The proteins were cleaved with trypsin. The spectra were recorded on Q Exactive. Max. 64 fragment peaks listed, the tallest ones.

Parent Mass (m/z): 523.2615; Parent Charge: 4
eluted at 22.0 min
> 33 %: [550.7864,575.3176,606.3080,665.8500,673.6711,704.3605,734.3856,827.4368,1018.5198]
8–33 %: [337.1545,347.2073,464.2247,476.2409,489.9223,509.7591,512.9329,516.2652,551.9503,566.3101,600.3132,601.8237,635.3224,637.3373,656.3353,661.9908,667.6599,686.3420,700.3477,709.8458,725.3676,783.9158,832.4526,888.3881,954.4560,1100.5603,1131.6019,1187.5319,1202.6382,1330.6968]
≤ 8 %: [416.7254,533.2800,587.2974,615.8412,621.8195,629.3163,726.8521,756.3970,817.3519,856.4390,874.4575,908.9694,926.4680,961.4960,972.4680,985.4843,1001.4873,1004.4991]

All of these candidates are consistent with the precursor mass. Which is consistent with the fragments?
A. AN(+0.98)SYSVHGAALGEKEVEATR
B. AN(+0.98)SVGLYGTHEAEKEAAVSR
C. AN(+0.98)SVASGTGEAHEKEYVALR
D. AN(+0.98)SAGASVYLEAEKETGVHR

A, i.e. AN(+0.98)SYSVHGAALGEKEVEATR. Matched b and y ions stand at 27 for A, 5 for B, 4 for C and 4 for D.

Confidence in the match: good
Ion assignments: 347.2073: y_3, 416.7254: y_7++, 476.2409: y_4, 489.9223: y_14+++, 509.7591: y_9++, 551.9503: y_16+++, 566.3101: y_10++, 575.3176: y_5, 601.8237: y_11++, 606.3080: y_17+++, 635.3224: y_18+++, 637.3373: y_12++, 665.8500: y_13++, 673.6711: y_19+++, 686.3420: y_6-H2O, 704.3605: y_6, 725.3676: y_14-H2O++, 734.3856: y_14++, 783.9158: y_15++, 817.3519: b_8, 827.4368: y_16++, 832.4526: y_7, 888.3881: b_9, 908.9694: y_17++, 961.4960: y_8, 1001.4873: y_9-NH3, 1018.5198: y_9, 1131.6019: y_10, 1202.6382: y_11, 1330.6968: y_13